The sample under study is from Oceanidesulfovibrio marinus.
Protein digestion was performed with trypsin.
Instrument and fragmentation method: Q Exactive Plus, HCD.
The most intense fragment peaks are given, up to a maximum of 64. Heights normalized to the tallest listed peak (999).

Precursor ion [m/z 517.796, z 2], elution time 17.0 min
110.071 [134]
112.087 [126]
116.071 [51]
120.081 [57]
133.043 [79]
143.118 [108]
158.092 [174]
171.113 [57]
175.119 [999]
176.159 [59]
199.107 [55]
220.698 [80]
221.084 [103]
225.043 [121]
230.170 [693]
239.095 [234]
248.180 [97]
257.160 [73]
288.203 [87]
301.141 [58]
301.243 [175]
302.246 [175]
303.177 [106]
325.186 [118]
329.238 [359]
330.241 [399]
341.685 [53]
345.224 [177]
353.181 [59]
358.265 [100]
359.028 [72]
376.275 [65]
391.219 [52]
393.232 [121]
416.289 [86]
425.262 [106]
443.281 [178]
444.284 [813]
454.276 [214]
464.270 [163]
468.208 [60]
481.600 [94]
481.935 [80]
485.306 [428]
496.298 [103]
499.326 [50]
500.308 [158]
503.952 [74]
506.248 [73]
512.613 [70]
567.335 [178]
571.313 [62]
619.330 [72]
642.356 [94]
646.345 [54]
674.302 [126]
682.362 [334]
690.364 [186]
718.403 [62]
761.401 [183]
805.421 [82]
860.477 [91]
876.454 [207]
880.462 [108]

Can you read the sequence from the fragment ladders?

The precursor at m/z 517.796, charge 2+, has a neutral mass of 1033.577 Da.

y series, C-terminal residue first, counted from water plus a proton (19.018):
y1 175.119: +156.101 = R
y3 345.224: +170.105 = possibly A + V, or G + L/I (order not shown)
y5 571.313: +226.089 = possibly E + P (order not shown)
y6 642.356: +71.043 = A
Interval from the last y ion to the full peptide (MH+): 392.23 = Y with the terminal +229.16

Beginning at a proton (1.007), read the b ions from the N-terminus:
b1 393.232: +392.225 = Y with the terminal +229.16
b2 464.270: +71.038 = A
b4 690.364: +226.094 = possibly E + P (order not shown)
b5 761.401: +71.037 = A
b6 860.477: +99.076 = V
The whole peptide (MH+ - H2O) lies 156.10 above the last b ion, matching R

Combined: (+229.16)-YA[gap 226.094]AVR. These steps give only the mass of each gap.

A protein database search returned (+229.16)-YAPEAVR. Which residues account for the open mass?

226.094 = PE (calculated 226.095)
Calculated mass 1033.576 Da; observed 1033.577 Da.

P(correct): 98%
Peak identities: 112.087 [R-17 immonium], 158.092 [y1-17], 175.119 [y1], 230.170 [intact tag], 257.160 [y2-17], 345.224 [y3], 393.232 [b1], 464.270 [b2], 571.313 [y5], 642.356 [y6], 690.364 [b4], 761.401 [b5], 860.477 [b6]